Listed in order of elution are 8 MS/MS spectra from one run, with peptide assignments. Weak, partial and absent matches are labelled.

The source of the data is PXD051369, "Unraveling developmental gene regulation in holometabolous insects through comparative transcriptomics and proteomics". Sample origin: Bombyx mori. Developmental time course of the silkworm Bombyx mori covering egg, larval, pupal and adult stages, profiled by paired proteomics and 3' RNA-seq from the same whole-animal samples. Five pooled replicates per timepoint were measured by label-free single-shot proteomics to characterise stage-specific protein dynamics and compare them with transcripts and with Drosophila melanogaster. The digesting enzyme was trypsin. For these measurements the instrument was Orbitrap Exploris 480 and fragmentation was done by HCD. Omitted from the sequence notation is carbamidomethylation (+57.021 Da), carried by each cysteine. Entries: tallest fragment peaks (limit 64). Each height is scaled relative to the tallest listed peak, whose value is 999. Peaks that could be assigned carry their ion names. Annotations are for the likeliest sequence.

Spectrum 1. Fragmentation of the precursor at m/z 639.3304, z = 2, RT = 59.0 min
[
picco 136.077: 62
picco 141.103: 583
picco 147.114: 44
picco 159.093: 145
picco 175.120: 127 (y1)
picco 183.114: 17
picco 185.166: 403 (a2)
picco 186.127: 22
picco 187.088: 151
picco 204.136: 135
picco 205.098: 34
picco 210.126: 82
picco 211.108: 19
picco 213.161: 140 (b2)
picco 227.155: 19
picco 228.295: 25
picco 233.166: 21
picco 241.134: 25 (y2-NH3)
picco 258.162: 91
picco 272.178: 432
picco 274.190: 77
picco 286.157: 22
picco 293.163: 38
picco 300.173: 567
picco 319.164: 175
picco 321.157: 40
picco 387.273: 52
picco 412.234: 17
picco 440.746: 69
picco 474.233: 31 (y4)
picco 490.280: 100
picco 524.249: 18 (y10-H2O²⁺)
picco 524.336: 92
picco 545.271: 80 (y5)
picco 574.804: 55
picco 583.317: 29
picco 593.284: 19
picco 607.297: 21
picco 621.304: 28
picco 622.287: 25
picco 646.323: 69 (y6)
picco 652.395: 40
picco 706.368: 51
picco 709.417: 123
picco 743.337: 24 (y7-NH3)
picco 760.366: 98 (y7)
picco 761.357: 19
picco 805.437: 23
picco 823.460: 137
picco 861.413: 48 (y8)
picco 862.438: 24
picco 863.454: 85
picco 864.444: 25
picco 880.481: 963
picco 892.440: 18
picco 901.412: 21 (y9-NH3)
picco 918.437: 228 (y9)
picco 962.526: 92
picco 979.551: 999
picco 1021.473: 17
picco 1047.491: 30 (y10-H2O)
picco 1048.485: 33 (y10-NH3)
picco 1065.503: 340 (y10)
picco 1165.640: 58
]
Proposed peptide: VIFGTNTADTT[-18.0106]R
Conf.: likely
Next best: VIFGTNTAD[-18.0106]TTR [unlikely]; VIFGTNTADT[-18.0106]TR [unlikely]
Localization is not certain.

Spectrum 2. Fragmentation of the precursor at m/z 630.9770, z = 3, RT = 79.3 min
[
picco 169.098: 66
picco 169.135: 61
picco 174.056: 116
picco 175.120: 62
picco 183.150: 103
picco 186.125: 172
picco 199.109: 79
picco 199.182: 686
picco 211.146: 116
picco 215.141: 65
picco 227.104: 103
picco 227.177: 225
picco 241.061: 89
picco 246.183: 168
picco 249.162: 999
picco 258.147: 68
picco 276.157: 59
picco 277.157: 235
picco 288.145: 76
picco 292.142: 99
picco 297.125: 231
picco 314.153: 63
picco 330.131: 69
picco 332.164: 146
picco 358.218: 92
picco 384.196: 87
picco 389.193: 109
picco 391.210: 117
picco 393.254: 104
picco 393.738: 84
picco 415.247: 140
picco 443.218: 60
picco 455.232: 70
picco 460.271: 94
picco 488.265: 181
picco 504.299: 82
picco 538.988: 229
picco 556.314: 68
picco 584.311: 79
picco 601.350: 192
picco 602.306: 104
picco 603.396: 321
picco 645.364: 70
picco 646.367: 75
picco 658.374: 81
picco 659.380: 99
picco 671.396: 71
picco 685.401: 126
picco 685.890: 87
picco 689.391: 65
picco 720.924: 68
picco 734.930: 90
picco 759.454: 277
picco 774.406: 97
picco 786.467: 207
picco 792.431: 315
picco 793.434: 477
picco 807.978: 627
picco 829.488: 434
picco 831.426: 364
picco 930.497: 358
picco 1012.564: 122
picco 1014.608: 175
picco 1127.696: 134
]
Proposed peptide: no confident match

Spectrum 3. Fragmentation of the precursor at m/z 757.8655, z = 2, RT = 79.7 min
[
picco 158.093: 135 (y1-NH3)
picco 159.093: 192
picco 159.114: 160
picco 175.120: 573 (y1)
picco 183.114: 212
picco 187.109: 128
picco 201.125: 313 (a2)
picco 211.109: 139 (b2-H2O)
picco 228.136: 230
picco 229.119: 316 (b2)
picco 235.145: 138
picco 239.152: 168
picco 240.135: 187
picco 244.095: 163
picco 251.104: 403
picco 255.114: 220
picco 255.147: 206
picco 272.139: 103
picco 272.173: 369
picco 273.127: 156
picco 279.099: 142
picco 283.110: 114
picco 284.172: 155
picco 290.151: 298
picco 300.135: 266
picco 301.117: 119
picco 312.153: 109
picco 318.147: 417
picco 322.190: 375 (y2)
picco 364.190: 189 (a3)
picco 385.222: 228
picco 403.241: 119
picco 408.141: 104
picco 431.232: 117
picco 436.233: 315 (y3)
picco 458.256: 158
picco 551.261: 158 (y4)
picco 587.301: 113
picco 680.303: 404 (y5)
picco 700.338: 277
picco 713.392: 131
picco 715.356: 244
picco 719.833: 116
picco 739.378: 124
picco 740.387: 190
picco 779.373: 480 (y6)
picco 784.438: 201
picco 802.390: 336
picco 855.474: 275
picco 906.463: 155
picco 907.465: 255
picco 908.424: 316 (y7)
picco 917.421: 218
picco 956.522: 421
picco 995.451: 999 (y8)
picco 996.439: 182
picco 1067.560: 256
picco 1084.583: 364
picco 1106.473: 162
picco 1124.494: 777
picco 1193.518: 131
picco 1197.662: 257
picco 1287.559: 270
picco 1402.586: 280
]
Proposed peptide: LN[+0.9840]YKSEVEDNFR
Conf.: possible
Next best: n/a

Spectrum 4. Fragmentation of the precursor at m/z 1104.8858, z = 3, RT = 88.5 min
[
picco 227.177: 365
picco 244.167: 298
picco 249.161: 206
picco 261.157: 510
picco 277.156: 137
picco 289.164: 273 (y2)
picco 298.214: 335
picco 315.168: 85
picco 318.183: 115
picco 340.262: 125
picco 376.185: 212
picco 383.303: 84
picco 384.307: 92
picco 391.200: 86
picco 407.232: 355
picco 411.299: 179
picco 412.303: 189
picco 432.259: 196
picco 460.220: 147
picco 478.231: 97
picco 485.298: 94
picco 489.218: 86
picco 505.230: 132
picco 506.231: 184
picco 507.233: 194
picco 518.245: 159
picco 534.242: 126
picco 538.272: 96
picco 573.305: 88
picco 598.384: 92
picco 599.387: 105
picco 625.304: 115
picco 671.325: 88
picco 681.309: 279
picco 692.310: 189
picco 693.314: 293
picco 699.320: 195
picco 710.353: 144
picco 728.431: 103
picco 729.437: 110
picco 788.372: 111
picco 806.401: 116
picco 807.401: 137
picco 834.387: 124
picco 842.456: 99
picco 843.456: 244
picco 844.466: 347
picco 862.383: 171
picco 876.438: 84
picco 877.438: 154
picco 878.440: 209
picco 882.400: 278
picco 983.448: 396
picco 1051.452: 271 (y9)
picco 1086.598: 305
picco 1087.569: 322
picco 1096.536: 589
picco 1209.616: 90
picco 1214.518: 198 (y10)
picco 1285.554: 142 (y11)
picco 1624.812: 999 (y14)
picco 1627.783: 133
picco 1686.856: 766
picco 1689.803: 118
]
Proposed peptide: FYYFPVKALGESQ[+0.9840]RLLLAYGGQEFEDNR via the M+1 peak
Conf.: unlikely
Next best: FYYFPVKALGESQRLLLAYGGQEFEDNR via the M+2 peak [unlikely]
The extra dalton could be deamidation or an isotope peak.

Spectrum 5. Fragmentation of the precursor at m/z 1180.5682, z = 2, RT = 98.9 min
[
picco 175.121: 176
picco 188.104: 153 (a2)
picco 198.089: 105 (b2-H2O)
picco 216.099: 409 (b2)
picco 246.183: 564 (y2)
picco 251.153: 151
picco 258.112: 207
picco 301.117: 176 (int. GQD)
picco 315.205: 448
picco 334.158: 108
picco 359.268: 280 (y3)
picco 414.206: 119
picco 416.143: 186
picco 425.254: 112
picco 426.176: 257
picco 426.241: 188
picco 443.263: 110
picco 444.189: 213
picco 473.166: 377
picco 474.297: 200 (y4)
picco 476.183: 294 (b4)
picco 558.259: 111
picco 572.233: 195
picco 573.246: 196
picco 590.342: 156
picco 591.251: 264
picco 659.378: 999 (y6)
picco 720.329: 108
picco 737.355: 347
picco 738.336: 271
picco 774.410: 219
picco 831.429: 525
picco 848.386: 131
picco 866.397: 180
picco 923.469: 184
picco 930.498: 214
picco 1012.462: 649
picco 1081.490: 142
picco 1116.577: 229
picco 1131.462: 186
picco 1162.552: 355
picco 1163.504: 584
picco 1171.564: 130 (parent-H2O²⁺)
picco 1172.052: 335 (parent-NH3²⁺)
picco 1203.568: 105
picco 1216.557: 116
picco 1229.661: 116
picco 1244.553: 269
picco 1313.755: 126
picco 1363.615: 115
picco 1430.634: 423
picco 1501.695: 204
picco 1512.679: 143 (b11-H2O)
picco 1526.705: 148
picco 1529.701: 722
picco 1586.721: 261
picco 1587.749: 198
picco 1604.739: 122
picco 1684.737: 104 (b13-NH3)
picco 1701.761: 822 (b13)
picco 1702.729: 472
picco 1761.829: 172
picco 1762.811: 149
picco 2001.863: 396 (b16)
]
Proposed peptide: NTMEYCYK[+42.0106]LWVGNGQDIVK
Conf.: unlikely
Next best: n/a

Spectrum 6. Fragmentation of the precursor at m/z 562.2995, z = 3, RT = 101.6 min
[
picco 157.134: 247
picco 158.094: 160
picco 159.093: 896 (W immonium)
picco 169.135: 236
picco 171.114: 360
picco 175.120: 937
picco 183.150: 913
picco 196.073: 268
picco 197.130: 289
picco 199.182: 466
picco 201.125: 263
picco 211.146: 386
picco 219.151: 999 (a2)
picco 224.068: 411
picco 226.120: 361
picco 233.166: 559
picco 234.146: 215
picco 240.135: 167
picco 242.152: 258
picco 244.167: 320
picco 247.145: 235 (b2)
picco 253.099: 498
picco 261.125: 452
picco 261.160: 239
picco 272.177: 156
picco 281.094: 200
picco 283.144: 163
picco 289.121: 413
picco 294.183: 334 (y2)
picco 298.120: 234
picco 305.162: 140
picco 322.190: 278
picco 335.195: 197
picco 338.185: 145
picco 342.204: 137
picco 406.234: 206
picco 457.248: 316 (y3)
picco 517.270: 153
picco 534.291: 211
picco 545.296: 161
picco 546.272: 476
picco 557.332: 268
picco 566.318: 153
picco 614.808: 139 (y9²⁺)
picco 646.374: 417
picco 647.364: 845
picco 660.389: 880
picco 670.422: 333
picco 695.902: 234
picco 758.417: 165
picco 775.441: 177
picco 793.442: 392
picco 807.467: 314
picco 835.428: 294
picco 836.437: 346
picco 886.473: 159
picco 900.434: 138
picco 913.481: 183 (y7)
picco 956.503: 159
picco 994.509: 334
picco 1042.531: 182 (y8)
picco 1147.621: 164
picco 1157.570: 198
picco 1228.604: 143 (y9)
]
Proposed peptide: FVPLWENN[+0.9840]KVYFK
Conf.: possible
Next best: FVPLWEN[+0.9840]NKVYFK [possible]
Localization is not certain.

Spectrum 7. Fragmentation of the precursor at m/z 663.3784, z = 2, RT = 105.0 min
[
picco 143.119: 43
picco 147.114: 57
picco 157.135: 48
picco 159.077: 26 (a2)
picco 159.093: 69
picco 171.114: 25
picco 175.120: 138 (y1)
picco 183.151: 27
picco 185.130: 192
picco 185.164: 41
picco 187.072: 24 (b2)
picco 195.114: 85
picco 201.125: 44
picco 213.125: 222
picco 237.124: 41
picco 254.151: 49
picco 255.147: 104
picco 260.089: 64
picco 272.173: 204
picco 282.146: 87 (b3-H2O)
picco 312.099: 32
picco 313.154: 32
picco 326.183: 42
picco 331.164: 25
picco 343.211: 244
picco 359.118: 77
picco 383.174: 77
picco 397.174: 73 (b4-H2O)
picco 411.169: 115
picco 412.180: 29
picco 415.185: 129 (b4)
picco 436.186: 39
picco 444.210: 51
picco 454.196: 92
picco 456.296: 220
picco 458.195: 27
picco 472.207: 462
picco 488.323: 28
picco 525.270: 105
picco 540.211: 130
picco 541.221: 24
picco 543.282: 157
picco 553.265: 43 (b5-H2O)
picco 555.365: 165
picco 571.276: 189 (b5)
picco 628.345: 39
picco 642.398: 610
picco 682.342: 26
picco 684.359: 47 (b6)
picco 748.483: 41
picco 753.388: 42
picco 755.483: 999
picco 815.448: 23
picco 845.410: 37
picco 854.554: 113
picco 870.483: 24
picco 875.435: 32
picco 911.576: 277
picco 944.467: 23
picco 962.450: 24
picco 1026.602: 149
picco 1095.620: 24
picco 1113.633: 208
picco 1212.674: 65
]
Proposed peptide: EGLDRLRGVPGR via the M+1 peak
Conf.: possible
Next best: n/a

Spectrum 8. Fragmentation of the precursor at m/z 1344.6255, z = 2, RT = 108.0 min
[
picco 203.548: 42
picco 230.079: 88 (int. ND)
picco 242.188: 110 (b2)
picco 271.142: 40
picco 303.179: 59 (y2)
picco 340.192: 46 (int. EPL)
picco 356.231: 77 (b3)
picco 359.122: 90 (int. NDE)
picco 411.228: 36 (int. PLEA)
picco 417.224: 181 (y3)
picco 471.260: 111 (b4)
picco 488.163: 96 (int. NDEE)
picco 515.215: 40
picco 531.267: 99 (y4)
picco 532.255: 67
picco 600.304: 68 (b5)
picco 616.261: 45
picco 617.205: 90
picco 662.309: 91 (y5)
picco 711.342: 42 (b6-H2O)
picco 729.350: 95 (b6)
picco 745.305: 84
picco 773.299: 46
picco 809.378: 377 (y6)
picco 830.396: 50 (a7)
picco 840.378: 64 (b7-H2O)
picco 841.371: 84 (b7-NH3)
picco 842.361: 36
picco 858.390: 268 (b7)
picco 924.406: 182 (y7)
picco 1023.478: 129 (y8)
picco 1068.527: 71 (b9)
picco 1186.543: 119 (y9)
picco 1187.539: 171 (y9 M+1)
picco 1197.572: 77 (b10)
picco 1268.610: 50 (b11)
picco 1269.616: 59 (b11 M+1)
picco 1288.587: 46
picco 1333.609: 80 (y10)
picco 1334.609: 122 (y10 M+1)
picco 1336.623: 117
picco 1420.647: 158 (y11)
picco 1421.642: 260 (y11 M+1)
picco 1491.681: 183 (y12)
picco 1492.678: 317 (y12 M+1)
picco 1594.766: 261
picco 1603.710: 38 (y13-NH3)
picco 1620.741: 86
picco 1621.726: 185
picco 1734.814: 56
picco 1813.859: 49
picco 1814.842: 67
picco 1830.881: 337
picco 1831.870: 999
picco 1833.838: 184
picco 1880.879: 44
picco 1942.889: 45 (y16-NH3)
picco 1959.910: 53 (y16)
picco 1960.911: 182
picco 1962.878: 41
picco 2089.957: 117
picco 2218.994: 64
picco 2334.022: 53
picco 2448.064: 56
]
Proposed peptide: IKNDEEEPLEASFYVDFMNNQR
Conf.: confident
Next best: n/a
Elemental formula: C117H174N30O41S
Monoisotopic mass: 2687.2173 Da
Mass error: +7.1 ppm
Intensity explained: 55%
Order taken from the database: I1-K2, P8-L9, Q21-R22